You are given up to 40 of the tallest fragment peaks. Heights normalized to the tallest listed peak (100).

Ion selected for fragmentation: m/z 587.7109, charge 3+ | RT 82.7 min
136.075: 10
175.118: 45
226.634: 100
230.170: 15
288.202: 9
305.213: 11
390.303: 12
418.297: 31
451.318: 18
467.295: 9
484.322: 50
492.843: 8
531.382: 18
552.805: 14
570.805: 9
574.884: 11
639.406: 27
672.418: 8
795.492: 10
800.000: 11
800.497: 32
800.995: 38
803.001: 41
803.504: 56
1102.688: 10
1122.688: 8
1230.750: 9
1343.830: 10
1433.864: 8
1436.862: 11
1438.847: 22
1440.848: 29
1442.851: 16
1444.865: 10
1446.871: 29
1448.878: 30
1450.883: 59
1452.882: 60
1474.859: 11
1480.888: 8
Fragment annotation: y(1)+ = 175.118 | y(2)+ = 288.202 | cleaved tag = 305.213 | a(1)+ = 390.303 | b(1)+ = 418.297 | y(4)-NH3+ = 467.295 | y(4)+ = 484.322 | b(2)+ = 531.382 | b(5)++ = 574.884 | b(6)++ = 639.406 | y(9)++ = 672.418 | y(7)+ = 1102.688 | y(8)+ = 1230.750 | y(9)+ = 1343.830
Best candidate: [TMTpro]-LLQGK[TMTpro]EPVIR
ID confidence: confident
Elemental formula: C68[13C]14H143N17[15N]4O20
Matched intensity: 28%
Bonds covered: 7 of 9
Taxon: Mus musculus
Neutral mass: 1760.111 Da
Residues the ladder does not order: G4-K5, P7-V8

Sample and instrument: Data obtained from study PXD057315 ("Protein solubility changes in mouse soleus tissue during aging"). Sample organism: Mus musculus. Sample conditions: run type: fraction series; material: soleus muscle; fraction: 30. Proteins were proteolysed with trypsin. The instrument in this experiment was Orbitrap Exploris 480; ions were fragmented by HCD.